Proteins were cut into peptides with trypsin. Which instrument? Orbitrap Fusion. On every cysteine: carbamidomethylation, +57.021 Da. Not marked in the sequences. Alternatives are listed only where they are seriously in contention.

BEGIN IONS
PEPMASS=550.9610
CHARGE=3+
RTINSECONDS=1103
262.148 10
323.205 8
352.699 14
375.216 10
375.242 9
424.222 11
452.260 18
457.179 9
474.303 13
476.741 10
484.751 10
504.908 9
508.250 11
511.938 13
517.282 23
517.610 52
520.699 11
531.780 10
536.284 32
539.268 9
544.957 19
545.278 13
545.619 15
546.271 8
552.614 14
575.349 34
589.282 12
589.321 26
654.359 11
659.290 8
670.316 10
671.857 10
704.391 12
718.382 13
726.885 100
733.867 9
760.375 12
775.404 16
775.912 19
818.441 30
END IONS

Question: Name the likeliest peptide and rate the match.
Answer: TPPRHPFNETVLSR
Est. probability: 99%
Runners-up: none

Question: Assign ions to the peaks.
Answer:
y12^2 726.885
y5 575.349
y7 818.441
b5 589.321
y13^2 M+1 775.912
parent-H2O^3 544.957
b4 452.260
y13^2 775.404
y6^2 352.699
y12-NH3^2 718.382
parent-NH3^3 545.278
y4 474.303
b10^2 589.282
y6 704.391
y2 262.148
y9^2 531.780

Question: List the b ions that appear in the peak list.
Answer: b4, b5 and b10.